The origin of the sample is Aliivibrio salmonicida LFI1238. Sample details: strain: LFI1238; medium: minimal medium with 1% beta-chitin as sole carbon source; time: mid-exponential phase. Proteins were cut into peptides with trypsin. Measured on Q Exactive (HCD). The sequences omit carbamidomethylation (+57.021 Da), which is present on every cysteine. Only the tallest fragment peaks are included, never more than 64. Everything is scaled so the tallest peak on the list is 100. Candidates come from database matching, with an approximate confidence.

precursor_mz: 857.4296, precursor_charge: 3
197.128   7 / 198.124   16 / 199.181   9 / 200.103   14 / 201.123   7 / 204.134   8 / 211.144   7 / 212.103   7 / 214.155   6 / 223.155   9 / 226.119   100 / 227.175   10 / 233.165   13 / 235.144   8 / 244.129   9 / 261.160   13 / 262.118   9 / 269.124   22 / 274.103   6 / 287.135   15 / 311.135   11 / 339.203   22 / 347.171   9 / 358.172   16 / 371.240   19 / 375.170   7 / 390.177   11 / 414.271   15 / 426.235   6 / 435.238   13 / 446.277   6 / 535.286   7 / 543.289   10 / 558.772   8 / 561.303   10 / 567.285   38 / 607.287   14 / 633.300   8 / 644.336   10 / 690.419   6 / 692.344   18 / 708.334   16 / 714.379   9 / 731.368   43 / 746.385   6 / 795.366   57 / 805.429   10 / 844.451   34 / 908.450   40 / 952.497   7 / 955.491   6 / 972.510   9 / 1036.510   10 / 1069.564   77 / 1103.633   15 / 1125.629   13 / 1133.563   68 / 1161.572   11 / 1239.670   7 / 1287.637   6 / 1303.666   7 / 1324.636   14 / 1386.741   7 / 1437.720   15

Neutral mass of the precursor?
2569.267 Da, obtained as 3 × (m/z − 1.00728).

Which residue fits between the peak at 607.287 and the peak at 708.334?
Gap of 101.047 observed, consistent with residue mass 101.048 for threonine (T).

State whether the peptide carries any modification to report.
Yes, this peptide has oxidation on M21.

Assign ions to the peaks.
269.12 = b3-H2O; 274.10 = int TGD; 287.14 = b3; 339.20 = int IPQ; 347.17 = int AQF; 358.17 = b4; 371.24 = y3-CH4SO; 375.17 = int MDK; 426.24 = int PQIS; 435.24 = y3; 446.28 = int KFGI; 535.29 = y10-CH4SO²⁺; 543.29 = y5-CH4SO; 558.77 = y10-NH3²⁺; 567.29 = y10²⁺; 607.29 = y5; 633.30 = b6; 644.34 = y6-CH4SO; 708.33 = y6; 731.37 = y7-CH4SO; 746.39 = b7; 795.37 = y7; 844.45 = y8-CH4SO; 908.45 = y8; 972.51 = y9-CH4SO; 1036.51 = y9; 1069.56 = y10-CH4SO; 1133.56 = y10; 1239.67 = y12-CH4SO; 1303.67 = y12; 1324.64 = b12; 1386.74 = y13-CH4SO; 1437.72 = b13

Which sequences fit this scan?
GTQAQFIMDKFGIPQISTGDM[+15.9949]LR (confident)